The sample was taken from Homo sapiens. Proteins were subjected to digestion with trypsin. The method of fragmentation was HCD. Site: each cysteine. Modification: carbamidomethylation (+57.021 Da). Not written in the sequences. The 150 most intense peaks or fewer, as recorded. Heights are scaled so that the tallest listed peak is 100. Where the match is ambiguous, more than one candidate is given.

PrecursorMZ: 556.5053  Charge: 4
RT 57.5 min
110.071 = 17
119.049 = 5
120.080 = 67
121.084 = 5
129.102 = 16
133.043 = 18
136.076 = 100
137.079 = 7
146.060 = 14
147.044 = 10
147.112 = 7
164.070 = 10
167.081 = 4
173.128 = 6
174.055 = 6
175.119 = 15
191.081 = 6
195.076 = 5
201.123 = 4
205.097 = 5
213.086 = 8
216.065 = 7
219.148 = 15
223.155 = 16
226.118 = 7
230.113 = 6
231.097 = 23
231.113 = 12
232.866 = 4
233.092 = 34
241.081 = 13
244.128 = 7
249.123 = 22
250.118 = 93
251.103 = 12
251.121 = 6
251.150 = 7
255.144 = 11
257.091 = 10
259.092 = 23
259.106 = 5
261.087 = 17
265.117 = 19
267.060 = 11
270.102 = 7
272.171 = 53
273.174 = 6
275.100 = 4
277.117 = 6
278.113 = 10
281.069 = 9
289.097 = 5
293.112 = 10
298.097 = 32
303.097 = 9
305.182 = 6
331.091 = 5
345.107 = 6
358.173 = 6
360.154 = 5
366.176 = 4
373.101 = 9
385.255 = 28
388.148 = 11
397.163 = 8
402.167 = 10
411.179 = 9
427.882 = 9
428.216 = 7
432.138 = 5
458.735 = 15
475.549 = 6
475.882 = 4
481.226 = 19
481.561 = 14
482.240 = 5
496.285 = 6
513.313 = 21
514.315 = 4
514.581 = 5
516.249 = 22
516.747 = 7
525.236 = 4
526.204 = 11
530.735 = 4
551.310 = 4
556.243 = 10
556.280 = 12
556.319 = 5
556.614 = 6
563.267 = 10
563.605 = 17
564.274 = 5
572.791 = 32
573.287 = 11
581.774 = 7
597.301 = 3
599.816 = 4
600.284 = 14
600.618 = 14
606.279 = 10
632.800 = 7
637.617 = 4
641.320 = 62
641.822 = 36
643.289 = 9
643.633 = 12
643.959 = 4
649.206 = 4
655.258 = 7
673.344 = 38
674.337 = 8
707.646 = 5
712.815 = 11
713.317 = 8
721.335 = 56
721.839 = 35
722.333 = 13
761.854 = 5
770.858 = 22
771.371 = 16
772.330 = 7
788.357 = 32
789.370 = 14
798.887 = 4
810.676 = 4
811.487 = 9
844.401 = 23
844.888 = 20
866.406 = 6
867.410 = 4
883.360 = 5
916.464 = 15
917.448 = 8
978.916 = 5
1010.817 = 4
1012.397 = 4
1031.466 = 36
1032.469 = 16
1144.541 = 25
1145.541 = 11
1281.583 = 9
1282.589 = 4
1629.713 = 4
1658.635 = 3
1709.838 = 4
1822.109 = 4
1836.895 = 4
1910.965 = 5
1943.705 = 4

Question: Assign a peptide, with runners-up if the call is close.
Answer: NYEEFVCHIDKDCQLPR [0.99]

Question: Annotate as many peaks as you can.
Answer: 175.119 -> y1 +R | 272.171 -> y2 +P | 385.255 -> y3 +L | 513.313 -> y4 +Q | 673.344 -> y5 +C | 916.464 -> y7 +KD | 458.735 -> y7++ | 516.249 -> y8++ +D | 572.791 -> y9++ +I | 641.320 -> y10++ +H | 427.882 -> y10+++ | 721.335 -> y11++ +C | 481.226 -> y11+++ | 844.401 -> y13++ +FV | 563.267 -> y13+++ | 278.113 -> b2 +NY | 255.144 -> y2-NH3 | 496.285 -> y4-NH3 | 261.087 -> b2-NH3 | 250.118 -> a2 | 223.155 -> internal-HI-CO | 231.097 -> internal-EE-CO | 241.081 -> internal-EE-H2O | 244.128 -> internal-DK | 249.123 -> internal-EF-CO | 251.150 -> internal-HI | 259.092 -> internal-EE | 259.106 -> internal-EF-H2O | 265.117 -> internal-YE-CO | 270.102 -> internal-CH-CO | 275.100 -> internal-YE-H2O | 277.117 -> internal-EF | 289.097 -> internal-CQ | 293.112 -> internal-YE | 298.097 -> internal-CH | 366.176 -> internal-HID | 397.163 -> internal-VCH | 411.179 -> internal-CHI | 526.204 -> internal-CHID | 110.071 -> imm(H) | 120.080 -> imm(F) | 133.043 -> imm(C(cam)) | 136.076 -> imm(Y) | 121.084 -> imm(F) iso1 | 137.079 -> imm(Y) iso1 | 251.121 -> a2 iso1 | 273.174 -> y2 iso1 | 428.216 -> y10+++ iso1 | 481.561 -> y11+++ iso1 | 514.315 -> y4 iso1 | 516.747 -> y8++ iso1 | 563.605 -> y13+++ iso1 | 641.822 -> y10++ iso1 | 721.839 -> y11++ iso1